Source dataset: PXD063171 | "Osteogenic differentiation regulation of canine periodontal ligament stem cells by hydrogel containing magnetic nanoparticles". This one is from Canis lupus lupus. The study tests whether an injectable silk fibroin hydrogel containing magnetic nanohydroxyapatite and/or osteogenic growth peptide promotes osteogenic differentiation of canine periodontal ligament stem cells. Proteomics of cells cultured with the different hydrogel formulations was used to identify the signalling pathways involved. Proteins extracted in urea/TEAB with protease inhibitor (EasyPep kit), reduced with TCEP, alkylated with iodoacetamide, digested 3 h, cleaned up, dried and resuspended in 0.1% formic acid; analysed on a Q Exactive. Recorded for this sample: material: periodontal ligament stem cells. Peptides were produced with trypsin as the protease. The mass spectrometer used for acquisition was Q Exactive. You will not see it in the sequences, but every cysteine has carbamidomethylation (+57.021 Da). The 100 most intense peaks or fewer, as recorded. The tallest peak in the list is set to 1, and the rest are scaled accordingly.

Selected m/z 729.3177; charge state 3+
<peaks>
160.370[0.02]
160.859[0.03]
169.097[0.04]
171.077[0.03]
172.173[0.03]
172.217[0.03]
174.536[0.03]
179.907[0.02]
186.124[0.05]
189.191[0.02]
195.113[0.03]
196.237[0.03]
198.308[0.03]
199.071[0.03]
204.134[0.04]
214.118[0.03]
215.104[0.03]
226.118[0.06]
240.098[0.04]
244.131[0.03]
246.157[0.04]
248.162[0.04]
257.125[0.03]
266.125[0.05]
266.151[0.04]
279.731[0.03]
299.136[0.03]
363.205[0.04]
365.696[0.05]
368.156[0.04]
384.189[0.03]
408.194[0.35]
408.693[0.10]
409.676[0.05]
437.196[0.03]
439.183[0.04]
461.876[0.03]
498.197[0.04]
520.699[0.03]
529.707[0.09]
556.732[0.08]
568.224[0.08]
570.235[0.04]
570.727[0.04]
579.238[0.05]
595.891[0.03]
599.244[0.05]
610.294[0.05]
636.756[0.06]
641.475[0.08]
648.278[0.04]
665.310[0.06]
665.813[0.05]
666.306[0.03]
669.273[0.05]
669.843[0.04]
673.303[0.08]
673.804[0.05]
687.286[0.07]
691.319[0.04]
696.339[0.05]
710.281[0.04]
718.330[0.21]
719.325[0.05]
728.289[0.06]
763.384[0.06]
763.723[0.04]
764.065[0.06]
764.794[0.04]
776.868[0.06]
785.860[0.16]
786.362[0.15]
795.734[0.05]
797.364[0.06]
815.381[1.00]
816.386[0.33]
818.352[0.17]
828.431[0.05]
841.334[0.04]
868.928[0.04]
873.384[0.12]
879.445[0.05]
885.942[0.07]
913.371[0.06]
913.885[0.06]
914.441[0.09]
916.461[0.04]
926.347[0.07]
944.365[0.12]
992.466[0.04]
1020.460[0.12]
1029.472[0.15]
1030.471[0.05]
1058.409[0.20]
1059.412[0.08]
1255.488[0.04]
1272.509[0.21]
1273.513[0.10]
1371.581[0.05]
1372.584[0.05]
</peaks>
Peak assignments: y2 +TK = 248.162 | y6 = 718.330 | y7 +P = 815.381 | y7²⁺ = 408.194 | y8 +V = 914.441 | y9 +D = 1029.472 | b5 = 498.197 | b6 +T = 599.244 | b9 +ESE = 944.365 | b10 +N = 1058.409 | b10²⁺ = 529.707 | b11²⁺ +V = 579.238 | b12 +D = 1272.509 | b12²⁺ = 636.756 | b13 +V = 1371.581 | y7-H2O = 797.364 | b7-H2O = 710.281 | b9-H2O = 926.347 | b10-H2O²⁺ = 520.699 | b11-H2O²⁺ = 570.235 | b11-NH3²⁺ = 570.727 | b12-NH3 = 1255.488 | internal NV-CO = 186.124 | internal PP = 195.113 | internal NV = 214.118 | internal VD = 215.104 | internal EHT = 368.156 | internal PPED = 439.183 | internal PPEDE = 568.224 | internal PPEDET = 669.273 | y7²⁺ M+1 = 408.693 | y7 M+1 = 816.386 | y9 M+1 = 1030.471 | b10 M+1 = 1059.412 | b12 M+1 = 1273.513 | b13 M+1 = 1372.584
Candidates, best first:
  GSSEHTESENVDVPPEDETK | fairly high
Chemical formula: C88H136N24O41; Cleavages seen: 9 of 19; Species: Canis lupus; Neutral mass: 2184.931 Da; Residues the ladder does not order: G1-H5, E7-E9, P15-E18, T19-K20